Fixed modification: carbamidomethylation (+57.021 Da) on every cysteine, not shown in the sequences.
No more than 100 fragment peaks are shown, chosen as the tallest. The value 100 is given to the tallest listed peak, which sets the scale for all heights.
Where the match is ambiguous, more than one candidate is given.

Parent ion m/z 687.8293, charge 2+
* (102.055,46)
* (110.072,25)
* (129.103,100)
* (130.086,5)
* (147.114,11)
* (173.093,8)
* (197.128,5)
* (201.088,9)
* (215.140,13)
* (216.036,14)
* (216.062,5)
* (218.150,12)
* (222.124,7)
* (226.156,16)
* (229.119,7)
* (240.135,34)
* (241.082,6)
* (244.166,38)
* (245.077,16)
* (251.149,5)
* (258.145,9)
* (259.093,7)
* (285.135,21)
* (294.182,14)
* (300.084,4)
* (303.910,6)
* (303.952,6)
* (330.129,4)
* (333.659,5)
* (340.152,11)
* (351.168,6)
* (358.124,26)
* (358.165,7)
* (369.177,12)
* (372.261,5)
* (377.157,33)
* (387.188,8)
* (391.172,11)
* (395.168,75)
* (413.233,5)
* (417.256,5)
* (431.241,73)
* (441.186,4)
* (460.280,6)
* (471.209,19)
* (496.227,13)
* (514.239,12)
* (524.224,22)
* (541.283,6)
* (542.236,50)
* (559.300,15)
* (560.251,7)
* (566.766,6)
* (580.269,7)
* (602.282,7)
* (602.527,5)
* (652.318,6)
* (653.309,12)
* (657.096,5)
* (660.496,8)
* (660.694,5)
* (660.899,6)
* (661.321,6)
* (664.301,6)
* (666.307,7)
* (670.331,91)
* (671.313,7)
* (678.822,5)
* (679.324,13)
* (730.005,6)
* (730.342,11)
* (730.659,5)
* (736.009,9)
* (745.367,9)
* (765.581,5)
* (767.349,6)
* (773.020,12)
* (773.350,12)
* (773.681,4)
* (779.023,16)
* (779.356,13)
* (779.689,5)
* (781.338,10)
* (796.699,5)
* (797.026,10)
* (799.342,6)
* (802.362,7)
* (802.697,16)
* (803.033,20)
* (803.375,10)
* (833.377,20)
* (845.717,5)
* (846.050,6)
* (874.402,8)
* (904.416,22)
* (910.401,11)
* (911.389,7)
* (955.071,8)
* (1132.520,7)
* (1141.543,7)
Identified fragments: 147.114 y1, 417.256 y3, 661.321 y5, 833.377 y7, 904.416 y8, 1132.520 y10, 566.766 y10^2+, 358.165 b3, 129.103 y1-H2O, 130.086 y1-NH3, 340.152 b3-H2O, 102.055 a1, 215.140 a2, 678.822 prec-H2O^2+, 679.324 prec-NH3^2+
Candidate: ELDIAGDEDNRK
Confidence: highly likely
Lower-ranked matches: none
Molecular formula: C55H91N17O24 | Precursor error: +1.3 ppm | Intensity explained: 20% | Protein match: SH3 domain-binding glutamic acid-rich protein (Sh3bgr, Q9WUZ7) | Protein positions: 36-47

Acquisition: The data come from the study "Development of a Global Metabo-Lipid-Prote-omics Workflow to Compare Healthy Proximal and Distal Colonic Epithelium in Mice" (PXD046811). The biological source of the sample is Mus musculus. Sample details: genotype: wild type; health: healthy. Enzyme used for proteolysis: trypsin. Instrument: Q Exactive HF-X, HCD.